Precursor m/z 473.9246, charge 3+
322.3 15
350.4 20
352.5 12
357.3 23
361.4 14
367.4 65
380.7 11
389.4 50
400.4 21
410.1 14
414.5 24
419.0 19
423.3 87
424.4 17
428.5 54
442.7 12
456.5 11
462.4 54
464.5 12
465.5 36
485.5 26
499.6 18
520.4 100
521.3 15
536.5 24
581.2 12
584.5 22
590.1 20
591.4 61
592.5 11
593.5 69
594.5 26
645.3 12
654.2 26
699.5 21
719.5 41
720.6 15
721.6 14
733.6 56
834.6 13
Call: IKNEVDQGLTFR [firm]
Formula: C62H102N18O20; Mass error: +0.1 ppm; Matched intensity: 38%; Cleavages seen: 9 of 11; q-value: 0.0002; Observed mass: 1418.752 Da
Fragment ions:
322.3 15 y2
350.4 20 b6^2
352.5 12 none
357.3 23 none
361.4 14 y6^2
367.4 65 none
380.7 11 none
389.4 50 none
400.4 21 none
410.1 14 none
414.5 24 b7^2
419.0 19 y7^2
423.3 87 y3
424.4 17 y3 isotope
428.5 54 none
442.7 12 none
456.5 11 none
462.4 54 none
464.5 12 none
465.5 36 none
485.5 26 b4
499.6 18 b9^2
520.4 100 none
521.3 15 none
536.5 24 y4
581.2 12 none
584.5 22 b5
590.1 20 y10^2
591.4 61 none
592.5 11 none
593.5 69 y5
594.5 26 y5 isotope
645.3 12 none
654.2 26 y11^2
699.5 21 b6
719.5 41 none
720.6 15 none
721.6 14 none
733.6 56 none
834.6 13 none

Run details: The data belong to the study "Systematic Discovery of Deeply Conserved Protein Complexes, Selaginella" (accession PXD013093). Sample from Selaginella moellendorffii. The proteins were cleaved with trypsin. Acquisition was done on Orbitrap Fusion Lumos. Fragments were measured at unit resolution, so match them within 0.5 m/z.